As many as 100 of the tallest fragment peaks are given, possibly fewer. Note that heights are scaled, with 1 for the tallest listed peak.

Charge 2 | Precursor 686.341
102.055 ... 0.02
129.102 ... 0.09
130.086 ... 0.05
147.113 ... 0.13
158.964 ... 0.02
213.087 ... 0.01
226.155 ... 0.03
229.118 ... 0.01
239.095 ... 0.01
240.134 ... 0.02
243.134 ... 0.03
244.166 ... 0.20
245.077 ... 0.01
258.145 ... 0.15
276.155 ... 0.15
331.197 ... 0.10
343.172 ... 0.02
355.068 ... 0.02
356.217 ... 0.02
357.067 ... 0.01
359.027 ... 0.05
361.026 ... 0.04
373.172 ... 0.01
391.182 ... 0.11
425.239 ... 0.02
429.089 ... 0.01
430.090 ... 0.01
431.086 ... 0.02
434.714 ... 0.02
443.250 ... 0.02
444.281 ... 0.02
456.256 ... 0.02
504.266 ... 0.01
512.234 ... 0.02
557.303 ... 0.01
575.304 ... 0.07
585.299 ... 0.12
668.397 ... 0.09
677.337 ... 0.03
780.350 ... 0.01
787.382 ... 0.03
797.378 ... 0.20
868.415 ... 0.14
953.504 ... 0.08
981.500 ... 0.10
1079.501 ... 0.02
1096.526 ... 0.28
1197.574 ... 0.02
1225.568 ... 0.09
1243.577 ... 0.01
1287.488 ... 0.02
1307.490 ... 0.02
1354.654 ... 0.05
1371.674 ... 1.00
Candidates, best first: {"RGEIEPDAIDEK": 0.99}
Mods: none
Share of listed intensity explained: 79%
Species: Candidatus Nitrosocaldus
Precursor neutral mass: 1370.667 Da
Fragment annotation: E immonium at 102.055, y1-H2O at 129.102, y1-NH3 at 130.086, y1 at 147.113, int. PD at 213.087, int. ID at 229.118, int. EI at 243.134, int. DE at 245.077, y2-H2O at 258.145, y2 at 276.155, b3 at 343.172, y3-H2O at 373.172, y3 at 391.182, b8++ at 434.714, b4 at 456.256, y4 at 504.266, int. PDAID at 512.234, a5 at 557.303, y5 at 575.304, b5 at 585.299, p-H2O++ at 677.337, b7-NH3 at 780.350, y7 at 787.382, b7 at 797.378, b8 at 868.415, a9 at 953.504, b9 at 981.500, b10-NH3 at 1079.501, b10 at 1096.526, a11 at 1197.574, b11 at 1225.568, p at 1371.674

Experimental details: Sampled organism(s): Candidatus Nitrosocaldus cavascurensis. Experimental condition: material: cell membrane fraction; medium: freshwater medium with 1 mM ammonium chloride and 1 mM pyruvate; setting: bioreactor batch culture at 68 °C, pH 7.0; extract: n-dodecyl-beta-D-maltoside solubilized membrane proteins, blue-native PAGE gel bands. Proteolytic enzyme: trypsin. Acquisition was done on Q Exactive HF. The peak lists were processed by MaxQuant, which moves fragments of known charge to their 1+ m/z.